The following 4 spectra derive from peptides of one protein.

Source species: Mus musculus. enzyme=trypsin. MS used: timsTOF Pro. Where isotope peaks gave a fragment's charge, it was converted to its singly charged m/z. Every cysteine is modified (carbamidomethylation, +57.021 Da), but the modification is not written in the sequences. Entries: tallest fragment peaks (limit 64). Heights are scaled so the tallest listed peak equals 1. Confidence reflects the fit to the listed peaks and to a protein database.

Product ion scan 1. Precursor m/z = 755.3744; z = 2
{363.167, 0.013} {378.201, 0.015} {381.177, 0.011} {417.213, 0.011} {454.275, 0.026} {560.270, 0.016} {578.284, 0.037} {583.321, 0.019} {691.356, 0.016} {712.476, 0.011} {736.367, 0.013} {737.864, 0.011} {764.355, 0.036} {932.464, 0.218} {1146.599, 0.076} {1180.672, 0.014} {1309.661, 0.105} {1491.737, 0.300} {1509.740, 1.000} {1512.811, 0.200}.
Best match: EAYK(+86.04)WYELGHK [high]
Fragment annotation:
parent: 1509.740
y7: 932.464
y9: 1309.661
y8: 1146.599
b4: 578.284
b5: 764.355
y4: 454.275
y5: 583.321
b4-H2O: 560.270
a5: 736.367

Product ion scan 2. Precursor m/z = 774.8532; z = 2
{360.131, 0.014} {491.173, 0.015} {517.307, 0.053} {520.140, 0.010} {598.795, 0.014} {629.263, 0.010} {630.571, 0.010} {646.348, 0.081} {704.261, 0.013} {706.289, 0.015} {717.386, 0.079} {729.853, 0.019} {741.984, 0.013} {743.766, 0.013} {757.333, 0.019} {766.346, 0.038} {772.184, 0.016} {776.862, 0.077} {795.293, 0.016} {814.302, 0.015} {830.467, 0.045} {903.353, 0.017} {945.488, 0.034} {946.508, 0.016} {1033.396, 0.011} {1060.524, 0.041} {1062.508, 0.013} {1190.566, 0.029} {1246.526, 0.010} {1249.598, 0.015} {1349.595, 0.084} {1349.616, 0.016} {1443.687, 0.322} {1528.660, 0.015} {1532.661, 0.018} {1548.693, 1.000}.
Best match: AQCEDDLAEK(+86.04)QR [high]
Fragment annotation:
parent: 1548.693
y10: 1349.595
y4: 646.348
y5: 717.386
y3: 517.307
y6: 830.467
y8: 1060.524
y7: 945.488
b8: 903.353
b7-H2O: 814.302
b3: 360.131
b10: 1246.526

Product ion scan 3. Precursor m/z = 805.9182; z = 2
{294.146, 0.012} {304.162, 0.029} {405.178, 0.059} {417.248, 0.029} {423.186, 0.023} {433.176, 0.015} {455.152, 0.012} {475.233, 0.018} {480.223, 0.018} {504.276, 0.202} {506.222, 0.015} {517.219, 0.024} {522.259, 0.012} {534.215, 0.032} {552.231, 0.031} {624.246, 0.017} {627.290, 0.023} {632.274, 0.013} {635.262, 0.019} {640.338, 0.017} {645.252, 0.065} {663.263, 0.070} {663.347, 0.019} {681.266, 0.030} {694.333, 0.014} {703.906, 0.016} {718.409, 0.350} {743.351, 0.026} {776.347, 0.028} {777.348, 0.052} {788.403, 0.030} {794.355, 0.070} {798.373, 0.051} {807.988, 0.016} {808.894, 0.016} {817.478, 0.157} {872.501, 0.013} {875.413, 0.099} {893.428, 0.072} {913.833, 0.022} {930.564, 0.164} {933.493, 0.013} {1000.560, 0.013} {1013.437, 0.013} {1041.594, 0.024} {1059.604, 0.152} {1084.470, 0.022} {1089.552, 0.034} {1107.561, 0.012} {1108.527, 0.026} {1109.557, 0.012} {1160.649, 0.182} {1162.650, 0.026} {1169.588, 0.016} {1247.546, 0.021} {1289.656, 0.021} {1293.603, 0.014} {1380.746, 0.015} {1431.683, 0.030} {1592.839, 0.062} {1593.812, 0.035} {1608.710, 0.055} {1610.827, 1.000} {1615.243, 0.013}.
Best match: ETGYTELVK(+86.04)SLER [high]
Fragment annotation:
parent: 1610.827
y5: 718.409
y4: 504.276
y9: 1160.649
y7: 930.564
y6: 817.478
y8: 1059.604
b8-H2O: 875.413
b8: 893.428
b6-H2O: 663.263
b7: 794.355
b9-H2O: 1089.552
b5-H2O: 534.215
b5: 552.231
b6: 681.266
y2: 304.162
y3: 417.248
b7-H2O: 776.347
y8-H2O: 1041.594
TGYT internal: 423.186
b11-H2O: 1289.656
y11: 1380.746
b4-H2O: 433.176
b9: 1107.561

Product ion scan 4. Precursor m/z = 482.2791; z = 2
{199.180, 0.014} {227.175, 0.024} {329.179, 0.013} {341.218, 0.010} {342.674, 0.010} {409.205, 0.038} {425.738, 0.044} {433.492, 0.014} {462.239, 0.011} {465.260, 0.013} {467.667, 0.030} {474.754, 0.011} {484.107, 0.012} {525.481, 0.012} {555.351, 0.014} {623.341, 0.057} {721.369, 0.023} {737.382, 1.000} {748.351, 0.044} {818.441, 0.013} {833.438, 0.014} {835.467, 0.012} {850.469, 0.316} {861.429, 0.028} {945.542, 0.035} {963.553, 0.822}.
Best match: LLNK(+86.04)FDK [high]
Fragment annotation:
y5: 737.382
parent: 963.553
y6: 850.469
y4: 623.341
y6^2: 425.738
y3: 409.205
b2: 227.175
b4: 555.351
a2: 199.180
y6-NH3: 833.438
b3: 341.218

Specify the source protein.
Aspartyl/asparaginyl beta-hydroxylase (Asph, Q8BSY0).

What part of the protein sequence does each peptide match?
LLNKFDK (316-322), AQCEDDLAEKQR (365-376), EAYKWYELGHK (525-535), ETGYTELVKSLER (563-575).

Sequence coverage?
Residues covered: 43; residues in the protein: 741; coverage: 6%.